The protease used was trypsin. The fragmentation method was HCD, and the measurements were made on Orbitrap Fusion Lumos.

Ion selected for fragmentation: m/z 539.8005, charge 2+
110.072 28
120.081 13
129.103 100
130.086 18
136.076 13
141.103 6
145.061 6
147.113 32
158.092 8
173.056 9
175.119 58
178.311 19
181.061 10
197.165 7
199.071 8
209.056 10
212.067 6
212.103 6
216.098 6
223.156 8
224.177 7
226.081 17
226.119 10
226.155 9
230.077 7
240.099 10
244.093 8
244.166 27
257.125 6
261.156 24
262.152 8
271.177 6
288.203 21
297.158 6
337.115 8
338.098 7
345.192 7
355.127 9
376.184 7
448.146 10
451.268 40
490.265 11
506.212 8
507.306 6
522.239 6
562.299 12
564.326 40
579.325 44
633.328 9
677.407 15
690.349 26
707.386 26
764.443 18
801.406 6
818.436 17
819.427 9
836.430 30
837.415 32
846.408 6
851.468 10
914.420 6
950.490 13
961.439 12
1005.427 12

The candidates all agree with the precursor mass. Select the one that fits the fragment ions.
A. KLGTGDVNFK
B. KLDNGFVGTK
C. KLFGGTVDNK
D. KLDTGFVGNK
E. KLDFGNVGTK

C
Tally of matched b and y ions: 3 for A, 3 for B, 8 for C, 5 for D and 3 for E.

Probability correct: 0.99
Peak labels:
147.113	y(1)
261.156	y(2)
376.184	y(3)
633.328	y(6)
690.349	y(7)
837.415	y(8)
950.490	y(9)
818.436	b(8)
129.103	y(1)-H2O
130.086	y(1)-NH3
224.177	b(2)-H2O
801.406	b(8)-NH3
216.098	GGT internal
120.081	imm. F
Further peaks fit a co-eluting peptide: ENEQQYIR (2+), giving y(1) 175.119, b(2) 244.093, y(2) 288.203, y(3) 451.268, y(4) 579.325, y(5) 707.386, y(6) 836.430